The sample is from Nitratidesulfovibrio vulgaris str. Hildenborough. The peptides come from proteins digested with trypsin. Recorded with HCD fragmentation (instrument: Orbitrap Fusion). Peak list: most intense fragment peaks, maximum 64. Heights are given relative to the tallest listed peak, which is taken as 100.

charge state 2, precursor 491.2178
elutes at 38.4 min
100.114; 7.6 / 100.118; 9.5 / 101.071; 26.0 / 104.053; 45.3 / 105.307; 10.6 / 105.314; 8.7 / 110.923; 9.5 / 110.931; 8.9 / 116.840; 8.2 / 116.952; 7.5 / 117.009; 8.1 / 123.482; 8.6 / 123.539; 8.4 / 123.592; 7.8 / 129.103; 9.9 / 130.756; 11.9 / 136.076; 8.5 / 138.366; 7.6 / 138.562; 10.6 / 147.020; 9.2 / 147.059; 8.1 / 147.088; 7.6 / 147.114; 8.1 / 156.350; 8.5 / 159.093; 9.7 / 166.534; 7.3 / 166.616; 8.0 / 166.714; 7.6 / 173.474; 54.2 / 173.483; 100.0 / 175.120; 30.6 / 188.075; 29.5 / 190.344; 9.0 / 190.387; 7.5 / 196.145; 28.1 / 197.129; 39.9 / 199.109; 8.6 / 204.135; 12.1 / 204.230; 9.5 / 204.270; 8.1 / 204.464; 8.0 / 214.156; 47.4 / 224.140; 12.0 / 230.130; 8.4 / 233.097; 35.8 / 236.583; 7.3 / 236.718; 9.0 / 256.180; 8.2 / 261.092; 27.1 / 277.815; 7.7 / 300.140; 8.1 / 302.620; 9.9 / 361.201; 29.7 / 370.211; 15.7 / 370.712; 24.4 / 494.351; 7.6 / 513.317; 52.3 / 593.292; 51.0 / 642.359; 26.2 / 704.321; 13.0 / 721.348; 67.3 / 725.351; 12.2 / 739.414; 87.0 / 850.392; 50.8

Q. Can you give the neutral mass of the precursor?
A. Evaluating 2 × (m/z − 1.00728) gives 980.421 Da.

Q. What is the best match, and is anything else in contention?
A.
1. MEQTMWR: very strong, 98%

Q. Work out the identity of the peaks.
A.
m/z 175.120: y1+
m/z 361.201: y2+
m/z 593.292: y4+
m/z 721.348: y5+
m/z 850.392: y6+
m/z 261.092: b2+
m/z 704.321: y5-NH3+
m/z 233.097: a2+
m/z 101.071: Imm-Q
m/z 104.053: Imm-M
m/z 159.093: Imm-W

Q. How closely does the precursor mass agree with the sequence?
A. The mass error is +0.2 ppm, as the calculated m/z is 491.2177.